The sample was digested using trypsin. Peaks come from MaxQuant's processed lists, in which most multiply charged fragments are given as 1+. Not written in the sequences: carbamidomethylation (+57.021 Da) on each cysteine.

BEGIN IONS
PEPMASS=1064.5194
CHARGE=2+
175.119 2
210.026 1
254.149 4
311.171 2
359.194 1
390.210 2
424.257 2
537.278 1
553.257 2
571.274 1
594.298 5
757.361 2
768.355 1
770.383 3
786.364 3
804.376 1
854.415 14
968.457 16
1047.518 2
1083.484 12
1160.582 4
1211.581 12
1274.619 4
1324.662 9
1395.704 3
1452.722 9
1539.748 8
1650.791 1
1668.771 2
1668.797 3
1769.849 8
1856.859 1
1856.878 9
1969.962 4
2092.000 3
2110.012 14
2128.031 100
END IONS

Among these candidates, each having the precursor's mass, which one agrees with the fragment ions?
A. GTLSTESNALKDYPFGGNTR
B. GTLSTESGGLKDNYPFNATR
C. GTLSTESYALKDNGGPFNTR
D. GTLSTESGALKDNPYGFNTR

The answer is D.

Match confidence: 0.99
Peaks accounted for:
y1 175.119
y3 390.210
y4 537.278
y5 594.298
y6 757.361
y7 854.415
y8 968.457
y9 1083.484
y10 1211.581
y11 1324.662
y12 1395.704
y13 1452.722
y14 1539.748
y14^2 770.383
y15 1668.797
y16 1769.849
y17 1856.878
y18 1969.962
b4 359.194
b9 804.376
b12 1160.582
b13 1274.619
y15-H2O 1650.791
b3-H2O 254.149
b6-H2O 571.274
b9-H2O 786.364
precursor 2128.031